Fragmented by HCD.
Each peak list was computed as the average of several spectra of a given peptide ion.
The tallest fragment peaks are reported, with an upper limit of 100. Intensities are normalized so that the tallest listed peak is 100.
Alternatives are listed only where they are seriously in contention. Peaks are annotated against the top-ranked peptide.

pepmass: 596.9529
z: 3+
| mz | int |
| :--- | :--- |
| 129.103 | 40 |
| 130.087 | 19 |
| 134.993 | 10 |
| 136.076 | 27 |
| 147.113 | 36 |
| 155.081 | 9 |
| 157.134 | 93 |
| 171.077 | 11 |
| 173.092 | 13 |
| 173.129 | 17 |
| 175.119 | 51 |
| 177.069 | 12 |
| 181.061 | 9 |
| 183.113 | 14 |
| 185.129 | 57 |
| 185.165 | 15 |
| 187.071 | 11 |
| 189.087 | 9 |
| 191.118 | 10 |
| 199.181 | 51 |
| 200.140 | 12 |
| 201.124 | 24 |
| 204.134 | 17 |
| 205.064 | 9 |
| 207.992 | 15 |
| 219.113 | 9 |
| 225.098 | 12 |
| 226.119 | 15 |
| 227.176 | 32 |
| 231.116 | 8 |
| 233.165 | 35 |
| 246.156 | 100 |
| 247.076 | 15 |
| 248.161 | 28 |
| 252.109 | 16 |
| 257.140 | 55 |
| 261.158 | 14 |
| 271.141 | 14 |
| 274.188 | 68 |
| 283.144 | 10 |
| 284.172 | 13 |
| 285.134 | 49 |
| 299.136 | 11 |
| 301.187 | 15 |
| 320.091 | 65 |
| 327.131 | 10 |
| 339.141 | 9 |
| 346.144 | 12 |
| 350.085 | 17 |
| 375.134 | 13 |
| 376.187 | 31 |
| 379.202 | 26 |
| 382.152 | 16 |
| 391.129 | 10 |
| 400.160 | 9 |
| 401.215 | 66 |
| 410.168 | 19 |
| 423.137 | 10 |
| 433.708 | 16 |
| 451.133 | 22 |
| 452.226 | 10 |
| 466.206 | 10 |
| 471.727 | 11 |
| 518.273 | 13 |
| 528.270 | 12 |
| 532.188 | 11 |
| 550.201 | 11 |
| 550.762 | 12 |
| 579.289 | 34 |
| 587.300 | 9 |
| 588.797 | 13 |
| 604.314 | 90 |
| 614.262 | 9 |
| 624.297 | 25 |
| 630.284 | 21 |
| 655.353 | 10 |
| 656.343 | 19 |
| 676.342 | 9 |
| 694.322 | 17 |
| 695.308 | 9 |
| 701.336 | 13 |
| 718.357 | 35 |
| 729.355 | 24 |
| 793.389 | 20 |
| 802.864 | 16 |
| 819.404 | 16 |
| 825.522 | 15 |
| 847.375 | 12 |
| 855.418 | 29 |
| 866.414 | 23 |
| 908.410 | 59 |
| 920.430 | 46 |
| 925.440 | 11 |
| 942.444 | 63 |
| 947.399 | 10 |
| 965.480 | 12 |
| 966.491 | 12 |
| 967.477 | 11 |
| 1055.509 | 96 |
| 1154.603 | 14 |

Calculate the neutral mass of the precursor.
Subtract 1.00728 from the m/z and multiply the result by 3: 1787.837 Da.

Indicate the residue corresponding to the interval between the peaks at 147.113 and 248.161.
The step is 101.048; threonine (T) has residue mass 101.048 and matches it.

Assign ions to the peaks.
y1 147.113, y2 248.161, y3 379.202, y5 604.314, y6 718.357, y7 855.418, y8 942.444, y8(2+) 471.727, y9(2+) 528.270, y10 1154.603, y14(2+) 802.864, b2 185.129, y1-H2O 129.103, y1-NH3 130.087, y6-NH3 701.336, a2 157.134, TCD internal 320.091, SHN internal 339.141, DMV internal 346.144, CDM internal 350.085, ATCD internal 391.129, TCDM internal 451.133, ISHN internal 452.226

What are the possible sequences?
LATCDMVISHNPQMTK (confidence 99%)

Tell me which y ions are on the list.
y1, y2, y3, y5, y6, y7, y8, y9, y10 and y14.

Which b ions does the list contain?
b2.

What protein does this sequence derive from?
Beta-1,6-galactofuranosyltransferase WbbI (wbbI, P37749), residues 112 to 127.

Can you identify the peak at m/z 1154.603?
The peak at m/z 1154.603 comes from y10, that is, the last 10 residues (VISHNPQMTK), charge 1+.